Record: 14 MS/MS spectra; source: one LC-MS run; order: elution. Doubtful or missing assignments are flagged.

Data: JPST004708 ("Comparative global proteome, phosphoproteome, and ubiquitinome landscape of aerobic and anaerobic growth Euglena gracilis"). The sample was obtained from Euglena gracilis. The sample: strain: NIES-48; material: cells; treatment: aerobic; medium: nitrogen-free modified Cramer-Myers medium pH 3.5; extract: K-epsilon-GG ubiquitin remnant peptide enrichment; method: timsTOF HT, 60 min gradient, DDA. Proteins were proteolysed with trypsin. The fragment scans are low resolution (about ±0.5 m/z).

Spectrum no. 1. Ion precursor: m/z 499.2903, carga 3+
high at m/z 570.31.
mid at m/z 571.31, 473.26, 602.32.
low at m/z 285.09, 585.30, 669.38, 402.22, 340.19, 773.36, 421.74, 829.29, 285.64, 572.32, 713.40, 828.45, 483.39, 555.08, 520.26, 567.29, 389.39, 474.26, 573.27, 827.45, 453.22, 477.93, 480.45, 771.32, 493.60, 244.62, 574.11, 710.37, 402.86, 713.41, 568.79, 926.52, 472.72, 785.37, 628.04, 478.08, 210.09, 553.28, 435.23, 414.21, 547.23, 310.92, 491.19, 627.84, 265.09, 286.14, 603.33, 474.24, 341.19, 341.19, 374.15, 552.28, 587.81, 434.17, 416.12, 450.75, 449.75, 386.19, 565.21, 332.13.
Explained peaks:
285.09  y2-H2O
340.19  b3-NH3
402.22  y3
473.26  y4
474.24  y4 iso1
552.28  y5-H2O
567.29  b5-H2O
570.31  y5
571.31  y5 iso1
585.30  b5
669.38  y6
827.45  b6
926.52  b7
Proposed sequence: KEVVEK(+114.04)VPAVQR
Conf.: 0.90
Formula: C65H114N20O20; Intensity explained: 52%; Bond coverage: 5 of 11; Source protein: 40S small subunit ribosomal protein uS11 (A0A7L5NT04); Precursor neutral mass: 1494.849 Da

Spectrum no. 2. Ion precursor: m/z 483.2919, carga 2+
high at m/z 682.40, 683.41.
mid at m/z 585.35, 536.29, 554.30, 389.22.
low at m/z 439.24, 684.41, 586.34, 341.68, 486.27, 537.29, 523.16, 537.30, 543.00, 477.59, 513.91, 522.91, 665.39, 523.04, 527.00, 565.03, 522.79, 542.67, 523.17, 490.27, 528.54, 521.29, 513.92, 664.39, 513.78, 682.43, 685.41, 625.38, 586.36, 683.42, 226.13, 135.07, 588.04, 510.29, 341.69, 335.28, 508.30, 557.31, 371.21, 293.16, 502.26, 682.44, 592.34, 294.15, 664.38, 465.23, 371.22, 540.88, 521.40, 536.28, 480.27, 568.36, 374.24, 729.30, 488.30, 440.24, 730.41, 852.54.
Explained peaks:
341.68  y5 2+
389.22  y2
585.35  y4
586.34  y4 iso1
664.39  y5-H2O
665.39  y5-NH3
682.40  y5
Proposed sequence: (+42.01)-AGIPPVK(+114.04)K
Conf.: 0.85
Not ruled out: (+42.01)-AGIPPVKK(+114.04), probability 0.05
Too few site-determining ions to place the modification firmly.
Formula: C44H76N12O12; Intensity explained: 47%; Bond coverage: 3 of 7; Source protein: 40S small subunit ribosomal protein uS10 (A0A7L5NSX9); Precursor neutral mass: 964.569 Da

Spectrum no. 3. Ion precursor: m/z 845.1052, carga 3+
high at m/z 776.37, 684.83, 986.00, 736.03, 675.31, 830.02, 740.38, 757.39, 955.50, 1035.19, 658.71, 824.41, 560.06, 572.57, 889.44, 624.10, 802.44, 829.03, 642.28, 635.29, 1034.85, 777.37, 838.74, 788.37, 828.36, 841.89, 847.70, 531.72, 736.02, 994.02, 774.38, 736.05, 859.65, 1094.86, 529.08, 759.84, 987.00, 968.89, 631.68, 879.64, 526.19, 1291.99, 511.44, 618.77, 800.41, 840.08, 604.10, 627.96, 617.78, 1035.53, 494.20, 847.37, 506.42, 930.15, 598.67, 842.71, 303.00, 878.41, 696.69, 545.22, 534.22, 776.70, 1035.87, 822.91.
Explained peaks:
635.29  b11 2+
675.31  y6
684.83  b12 2+
740.38  y13 2+
776.37  y7
822.91  b14 2+
879.64  b15 2+
889.44  y8
930.15  b16 2+
986.00  y17 2+
994.02  b17 2+
Proposed sequence: TINPHTKFDSQVYILTKEEGGR
Conf.: 0.90
Formula: C112H177N31O36; Intensity explained: 21%; Bond coverage: 8 of 21; Source protein: Elongation factor Tu, chloroplastic (tufA, P02991); Precursor neutral mass: 2532.294 Da

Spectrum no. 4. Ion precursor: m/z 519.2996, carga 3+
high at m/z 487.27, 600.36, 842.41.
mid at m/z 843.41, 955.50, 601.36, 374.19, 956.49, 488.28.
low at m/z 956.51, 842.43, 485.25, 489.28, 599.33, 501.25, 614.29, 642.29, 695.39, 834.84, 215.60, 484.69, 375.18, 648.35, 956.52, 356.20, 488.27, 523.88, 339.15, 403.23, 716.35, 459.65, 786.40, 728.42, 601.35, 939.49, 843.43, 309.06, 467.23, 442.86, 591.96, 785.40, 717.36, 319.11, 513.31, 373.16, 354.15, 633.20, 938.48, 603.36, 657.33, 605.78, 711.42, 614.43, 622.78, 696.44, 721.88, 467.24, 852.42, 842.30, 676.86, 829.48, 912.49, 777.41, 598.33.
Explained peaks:
373.16  y3
501.25  b5
600.36  b6
601.35  b6 iso1
657.33  b7
728.42  b8
785.40  b9
955.50  a11
Proposed sequence: EGGRTVGAGVVLSIIQ
Conf.: 0.85
Not ruled out: anything else, probability 0.15
Formula: C67H118N20O22; Intensity explained: 18%; Bond coverage: 6 of 15; Source protein: Elongation factor Tu, chloroplastic (tufA, P02991); Precursor neutral mass: 1554.877 Da

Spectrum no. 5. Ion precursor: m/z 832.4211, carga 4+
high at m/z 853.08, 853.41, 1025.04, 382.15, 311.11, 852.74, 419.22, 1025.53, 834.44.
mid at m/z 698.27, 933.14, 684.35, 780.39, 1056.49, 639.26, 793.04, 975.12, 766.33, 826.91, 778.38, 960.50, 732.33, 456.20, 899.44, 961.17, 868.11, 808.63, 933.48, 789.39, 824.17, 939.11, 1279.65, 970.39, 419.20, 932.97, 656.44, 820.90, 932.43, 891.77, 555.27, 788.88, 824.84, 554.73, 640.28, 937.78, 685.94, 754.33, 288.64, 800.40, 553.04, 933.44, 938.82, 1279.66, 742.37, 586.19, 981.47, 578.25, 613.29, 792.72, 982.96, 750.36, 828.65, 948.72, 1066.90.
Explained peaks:
419.22  y3
698.27  b7
732.33  b15 2+
780.39  y6
789.39  b16 2+
793.04  b23 3+
853.41  b17 2+
932.97  y16 2+
933.48  y8-NH3
960.50  y26 3+
970.39  b28 3+
1025.53  y18 2+
1279.65  y11
Proposed sequence: MSGGDHLHSGTVVGKLEGEREVTLGFVDLMR
Conf.: 0.90
Formula: C142H232N42O46S2; Intensity explained: 24%; Bond coverage: 10 of 30; Source protein: Ribulose bisphosphate carboxylase large chain (rbcL, P00878); Precursor neutral mass: 3325.655 Da

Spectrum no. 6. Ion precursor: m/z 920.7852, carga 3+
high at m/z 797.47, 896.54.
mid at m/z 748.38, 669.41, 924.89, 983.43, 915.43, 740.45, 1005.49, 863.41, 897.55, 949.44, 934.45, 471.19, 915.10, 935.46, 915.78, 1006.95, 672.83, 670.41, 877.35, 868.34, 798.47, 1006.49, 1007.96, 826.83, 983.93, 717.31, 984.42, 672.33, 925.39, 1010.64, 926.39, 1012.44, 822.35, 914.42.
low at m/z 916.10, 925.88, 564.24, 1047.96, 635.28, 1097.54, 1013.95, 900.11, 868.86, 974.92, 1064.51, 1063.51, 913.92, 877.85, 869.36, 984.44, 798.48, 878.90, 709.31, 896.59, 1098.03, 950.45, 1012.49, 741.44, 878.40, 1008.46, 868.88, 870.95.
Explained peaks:
564.24  b5
635.28  b6
672.83  y13 2+
748.38  y6
863.41  y7
913.92  b18 2+
915.10  prec-H2O 3+
934.45  y8
949.44  b19 2+
1005.49  y9
1006.49  y9 iso1
1006.95  b20 2+
1063.51  y20 2+
Proposed sequence: YLTGEAYGDKGFDPAGLAADPVTFER
Conf.: 0.90
Formula: C125H182N30O41; Intensity explained: 23%; Bond coverage: 7 of 25; Precursor neutral mass: 2759.334 Da

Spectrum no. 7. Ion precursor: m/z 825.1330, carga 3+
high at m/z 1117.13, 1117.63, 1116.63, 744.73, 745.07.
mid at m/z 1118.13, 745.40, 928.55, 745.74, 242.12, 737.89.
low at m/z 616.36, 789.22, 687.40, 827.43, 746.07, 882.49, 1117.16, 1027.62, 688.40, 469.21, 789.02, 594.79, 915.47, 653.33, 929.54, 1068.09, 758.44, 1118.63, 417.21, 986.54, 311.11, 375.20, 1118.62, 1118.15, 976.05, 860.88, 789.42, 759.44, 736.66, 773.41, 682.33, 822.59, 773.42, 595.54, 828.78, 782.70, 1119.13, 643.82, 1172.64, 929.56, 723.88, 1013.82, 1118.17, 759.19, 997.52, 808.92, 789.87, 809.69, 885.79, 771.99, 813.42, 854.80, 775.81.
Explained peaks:
242.12  b2
311.11  a3
375.20  y3
616.36  y5
687.40  y6
723.88  b15 2+
744.73  y23 3+
758.44  y7
773.41  b16 2+
882.49  y18 2+
928.55  y9
1027.62  y10
1068.09  y22 2+
1117.13  y23 2+
Proposed sequence: LQPGQSVLIHAGASSVGIAAIQLSR
Conf.: 0.90
Formula: C108H185N33O33; Intensity explained: 35%; Bond coverage: 9 of 24; Source protein: Oxidoreductase (Q27SQ3); Precursor neutral mass: 2472.377 Da

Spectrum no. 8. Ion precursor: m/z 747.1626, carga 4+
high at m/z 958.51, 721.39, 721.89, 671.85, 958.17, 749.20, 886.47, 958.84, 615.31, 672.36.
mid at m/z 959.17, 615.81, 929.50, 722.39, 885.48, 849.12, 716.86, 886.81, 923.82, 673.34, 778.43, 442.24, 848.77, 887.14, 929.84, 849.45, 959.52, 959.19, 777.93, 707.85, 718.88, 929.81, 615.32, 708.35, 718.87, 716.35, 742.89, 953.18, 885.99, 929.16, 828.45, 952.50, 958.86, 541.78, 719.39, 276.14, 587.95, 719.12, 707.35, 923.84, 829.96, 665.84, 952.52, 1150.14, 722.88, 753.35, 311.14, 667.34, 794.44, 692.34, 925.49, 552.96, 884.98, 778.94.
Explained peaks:
311.14  b3-H2O or y6 2+
442.24  b4
541.78  y10 2+
552.96  y15 3+
615.31  y11 2+
665.84  b11 2+
671.85  y12 2+
716.86  b12 2+
721.39  y13 2+
722.39  y7
742.89  prec-H2O 4+
778.43  y14 2+
828.45  y15 2+
849.12  y22 3+
885.48  y16 2+
886.47  y23 3+
929.50  y24 3+
952.50  b16 2+
958.17  y25 3+
958.51  b8
Proposed sequence: ISQIFKIQEENTIVLFGFRTKFGGGR
Conf.: 0.99
Formula: C138H217N37O37; Intensity explained: 42%; Bond coverage: 13 of 25; Source protein: 40S small subunit ribosomal protein eS24 (A0A7L5NWP1); Precursor neutral mass: 2984.621 Da

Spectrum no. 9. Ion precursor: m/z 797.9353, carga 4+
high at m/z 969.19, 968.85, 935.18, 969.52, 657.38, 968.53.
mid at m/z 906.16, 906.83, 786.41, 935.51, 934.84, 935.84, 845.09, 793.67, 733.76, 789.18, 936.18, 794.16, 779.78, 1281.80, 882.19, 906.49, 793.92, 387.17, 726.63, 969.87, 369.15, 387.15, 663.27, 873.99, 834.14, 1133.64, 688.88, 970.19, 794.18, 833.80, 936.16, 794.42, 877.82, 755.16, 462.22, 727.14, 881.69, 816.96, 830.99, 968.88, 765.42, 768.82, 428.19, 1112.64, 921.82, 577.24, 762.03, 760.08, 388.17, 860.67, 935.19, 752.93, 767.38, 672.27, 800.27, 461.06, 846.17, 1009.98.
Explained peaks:
369.15  b4-H2O
387.17  b4
657.38  y6
672.27  b7-H2O
752.93  y14 2+
786.41  y7
793.67  prec-H2O 4+
816.96  y15 2+
834.14  b15-H2O 2+ or y22 3+
873.99  y16 2+
906.16  y24 3+
906.83  b16 2+
935.18  y25 3+
968.85  y26 3+
1133.64  b21 2+
Proposed sequence: DGLTSSEYITKTFLQKAGIIVHEPTVVNK
Conf.: 0.90
Formula: C144H234N36O45; Intensity explained: 34%; Bond coverage: 10 of 28; Source protein: Ubiquinol-cytochrome-c reductase complex core protein 2, mitochondrial (P43265); Precursor neutral mass: 3187.712 Da

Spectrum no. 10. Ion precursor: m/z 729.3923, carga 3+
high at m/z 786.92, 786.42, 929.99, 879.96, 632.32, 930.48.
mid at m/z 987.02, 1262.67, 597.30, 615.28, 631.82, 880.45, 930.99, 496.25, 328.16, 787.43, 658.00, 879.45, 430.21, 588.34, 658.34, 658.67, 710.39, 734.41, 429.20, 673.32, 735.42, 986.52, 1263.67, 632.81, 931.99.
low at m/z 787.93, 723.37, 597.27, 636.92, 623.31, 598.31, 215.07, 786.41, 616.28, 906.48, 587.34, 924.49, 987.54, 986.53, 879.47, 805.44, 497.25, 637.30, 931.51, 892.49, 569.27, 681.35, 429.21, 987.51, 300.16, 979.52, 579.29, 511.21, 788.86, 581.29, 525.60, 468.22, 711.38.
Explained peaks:
215.07  b2
300.16  a3
328.16  b3
429.20  b4
468.22  b5-H2O
511.21  b10 2+
569.27  y4-H2O
587.34  y4
597.30  b6-H2O
598.31  b6-H2O iso1
615.28  b6
616.28  b6 iso1
623.31  y10-NH3 2+ or y10-H2O 2+
632.32  y10 2+
658.00  y17 3+
681.35  y11 2+
723.37  prec-H2O 3+
734.41  y5
786.92  y13 2+
805.44  y6
879.96  y15 2+
892.49  y7
906.48  b9-H2O
924.49  b9
929.99  y16 2+
979.52  y8
987.02  y17 2+
1262.67  y10
1263.67  y10 iso1
Proposed sequence: DVLTGEPLVPWSSAFGLK(+114.04)R
Conf.: 0.99
Formula: C100H156N26O29; Intensity explained: 53%; Bond coverage: 12 of 18; Source protein: Chloroplast light-harvesting protein CP29 Lhcb4 (A4QPH7); Precursor neutral mass: 2185.155 Da

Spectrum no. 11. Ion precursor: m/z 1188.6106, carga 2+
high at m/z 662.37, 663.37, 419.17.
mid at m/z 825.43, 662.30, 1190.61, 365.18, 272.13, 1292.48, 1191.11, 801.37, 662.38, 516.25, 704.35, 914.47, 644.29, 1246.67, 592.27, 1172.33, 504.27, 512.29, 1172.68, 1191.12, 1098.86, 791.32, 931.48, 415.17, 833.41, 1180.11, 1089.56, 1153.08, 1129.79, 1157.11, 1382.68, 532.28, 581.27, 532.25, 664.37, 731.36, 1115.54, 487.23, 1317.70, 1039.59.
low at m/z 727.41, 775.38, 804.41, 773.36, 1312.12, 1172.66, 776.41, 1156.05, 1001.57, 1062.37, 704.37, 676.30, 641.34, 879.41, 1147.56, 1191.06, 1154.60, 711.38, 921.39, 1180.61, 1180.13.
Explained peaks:
272.13  b3
365.18  y3
419.17  b4
504.27  a5
532.28  b5
662.37  y6
676.30  a7
704.35  b7
775.38  b8
801.37  y14 2+
804.41  a9
825.43  y7
931.48  b10
1154.60  b12-H2O
1172.68  b12
1317.70  y11
Proposed sequence: ISAM(+15.99)ITAAGVQIESYYPSLFAK
Conf.: 0.99
Formula: C109H170N24O33S; Intensity explained: 36%; Bond coverage: 11 of 21; Source protein: 60S large subunit ribosomal protein P1 (A0A7L5NT36); Precursor neutral mass: 2375.207 Da

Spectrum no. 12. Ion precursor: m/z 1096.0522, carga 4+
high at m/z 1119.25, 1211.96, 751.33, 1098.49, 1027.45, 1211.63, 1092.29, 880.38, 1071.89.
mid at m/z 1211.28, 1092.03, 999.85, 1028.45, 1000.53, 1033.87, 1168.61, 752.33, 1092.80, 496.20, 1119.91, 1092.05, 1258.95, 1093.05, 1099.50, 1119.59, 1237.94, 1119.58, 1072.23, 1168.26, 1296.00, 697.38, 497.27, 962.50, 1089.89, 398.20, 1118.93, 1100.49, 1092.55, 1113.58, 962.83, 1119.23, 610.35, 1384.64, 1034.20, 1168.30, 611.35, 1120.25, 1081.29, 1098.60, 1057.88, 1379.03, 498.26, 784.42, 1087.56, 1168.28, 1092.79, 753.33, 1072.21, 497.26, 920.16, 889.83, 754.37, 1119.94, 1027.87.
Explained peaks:
398.20  b3
496.20  y4
610.35  b5
697.38  b6
751.33  y7
752.33  y7 iso1
784.42  b7
880.38  y8
1000.53  b9-H2O
1027.45  y9
1071.89  b29 3+
1087.56  a10
1098.49  y10
1119.25  b31 3+
1120.25  b20-H2O 2+
1211.28  b33 3+
1296.00  b36 3+ or y36 3+
1384.64  y13
Proposed sequence: IHFVLSSYAPIISAEKAYHEQLSVAEITNAAFEPASMM(+15.99)AK
Conf.: 0.45
Not ruled out: IHFVLSSYAPIISAEKAYHEQLSVAEITNAAFEPASM(+15.99)MAK, probability 0.40
Too few site-determining ions to place the modification firmly.
Precursor neutral mass: 4380.180 Da

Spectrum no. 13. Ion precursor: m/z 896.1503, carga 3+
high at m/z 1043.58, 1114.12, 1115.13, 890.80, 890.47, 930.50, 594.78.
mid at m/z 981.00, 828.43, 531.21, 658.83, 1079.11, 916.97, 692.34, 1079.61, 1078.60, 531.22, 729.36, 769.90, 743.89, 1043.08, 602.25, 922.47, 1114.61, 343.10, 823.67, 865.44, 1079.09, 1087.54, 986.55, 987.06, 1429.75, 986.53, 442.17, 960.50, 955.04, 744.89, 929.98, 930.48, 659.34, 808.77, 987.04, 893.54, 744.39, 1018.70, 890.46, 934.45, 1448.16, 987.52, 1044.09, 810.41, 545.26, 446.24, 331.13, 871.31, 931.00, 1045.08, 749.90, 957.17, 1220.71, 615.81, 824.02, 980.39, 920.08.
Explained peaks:
331.13  b4
442.17  b5-H2O
531.21  b6
594.78  y10 2+
602.25  b7
658.83  y11 2+
743.89  y13 2+
749.90  b15 2+
810.41  b9-H2O
828.43  b9
890.47  prec-H2O 3+
930.50  y16 2+
986.55  y17 2+
1043.58  y18 2+
1078.60  y19 2+
1087.54  b11
1114.12  y20 2+
1429.75  y12
Proposed sequence: VGSSEAALLQMLGIKPFFYGM(+15.99)AIVK
Conf.: 0.99
Formula: C125H200N28O33S2; Intensity explained: 39%; Bond coverage: 11 of 24; Source protein: 60S large subunit ribosomal protein uL10 (A0A7L5NT17); Precursor neutral mass: 2685.429 Da

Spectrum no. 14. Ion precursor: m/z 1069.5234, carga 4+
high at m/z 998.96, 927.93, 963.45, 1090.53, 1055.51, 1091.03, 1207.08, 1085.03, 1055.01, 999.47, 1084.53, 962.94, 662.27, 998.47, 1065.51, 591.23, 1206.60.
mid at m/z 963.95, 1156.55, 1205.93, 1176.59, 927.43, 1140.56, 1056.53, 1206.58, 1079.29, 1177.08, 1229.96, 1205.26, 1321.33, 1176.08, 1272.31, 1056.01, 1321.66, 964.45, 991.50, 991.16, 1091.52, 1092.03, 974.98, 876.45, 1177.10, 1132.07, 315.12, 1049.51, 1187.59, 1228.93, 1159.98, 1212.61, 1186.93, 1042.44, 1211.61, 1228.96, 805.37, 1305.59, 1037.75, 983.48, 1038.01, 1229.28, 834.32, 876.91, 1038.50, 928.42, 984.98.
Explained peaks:
315.12  b3
591.23  b5
662.27  b6
834.32  b8
927.43  y15 2+
962.94  y16 2+
983.48  b19 2+
991.16  y26 3+
998.47  y17 2+
1055.01  y18 2+
1084.53  b21 2+
1090.53  y19 2+
1140.56  b22 2+
1156.55  y20 2+
1176.08  b23 2+
1206.60  y21 2+
1211.61  b24 2+
1229.28  y34 3+
1272.31  y35 3+ or b36 3+
1305.59  b13
1321.33  y36 3+
Proposed sequence: GAWFEAGDSVDGLKLGFITMAIAAPTEYWRGQGGFNWQK
Conf.: 0.90
Formula: C198H284N50O55S; Intensity explained: 35%; Bond coverage: 12 of 38; Precursor neutral mass: 4274.064 Da